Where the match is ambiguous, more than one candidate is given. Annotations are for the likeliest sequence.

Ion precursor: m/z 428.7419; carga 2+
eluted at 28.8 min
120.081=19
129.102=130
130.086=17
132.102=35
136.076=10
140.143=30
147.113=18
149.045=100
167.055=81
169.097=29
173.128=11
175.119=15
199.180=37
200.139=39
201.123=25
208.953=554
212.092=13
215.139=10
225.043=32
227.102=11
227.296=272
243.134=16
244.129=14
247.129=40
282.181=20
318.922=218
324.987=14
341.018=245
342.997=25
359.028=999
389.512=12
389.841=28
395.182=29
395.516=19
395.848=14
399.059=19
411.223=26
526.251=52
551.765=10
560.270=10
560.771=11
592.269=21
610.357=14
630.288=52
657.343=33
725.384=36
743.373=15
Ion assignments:
132.102	y1
200.139	b2
247.129	y2
610.357	b6
657.343	y6
725.384	b7
Interpretation: AKPALEDL, long shot
Neutral mass: 855.469 Da

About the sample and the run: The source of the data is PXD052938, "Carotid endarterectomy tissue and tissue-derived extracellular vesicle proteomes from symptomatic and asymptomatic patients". The sample was obtained from Homo sapiens. Enzyme: trypsin. Instrument: Orbitrap Exploris 480 (fragmentation by HCD).